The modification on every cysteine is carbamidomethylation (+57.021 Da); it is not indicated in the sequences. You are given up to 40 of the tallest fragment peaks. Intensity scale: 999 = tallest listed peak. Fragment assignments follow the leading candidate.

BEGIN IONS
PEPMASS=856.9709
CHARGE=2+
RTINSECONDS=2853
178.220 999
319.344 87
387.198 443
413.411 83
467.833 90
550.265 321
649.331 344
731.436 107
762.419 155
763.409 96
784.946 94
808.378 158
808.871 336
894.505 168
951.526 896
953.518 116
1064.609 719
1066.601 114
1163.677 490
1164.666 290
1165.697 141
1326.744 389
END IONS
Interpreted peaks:
- y5, 731.436
- y6, 894.505
- y7, 951.526
- y8, 1064.609
- y9, 1163.677
- y10, 1326.744
- y11^2, 784.946
- b3, 387.198
- b4, 550.265
- b5, 649.331
- b6, 762.419
Possible sequences:
- SGK[GG]YVLGYK[GG]QTLK - probable, 85%
Modified residues: a diglycine remnant of ubiquitin on K3 and a diglycine remnant of ubiquitin on K9
Calculated monoisotopic mass: 1711.9257 Da
Mass error: +0.9 ppm
Matched intensity: 62%
Cleavages seen: 7 of 12
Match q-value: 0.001
From protein: Large ribosomal subunit protein eL30 (RPL30, P62888)
Neutral mass: 1711.927 Da
Order not shown by the fragments: S1-G2, K9-K13

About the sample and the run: Origin (species): Homo sapiens. Enzyme: trypsin. The instrument in this experiment was Orbitrap Fusion Lumos; ions were fragmented by HCD.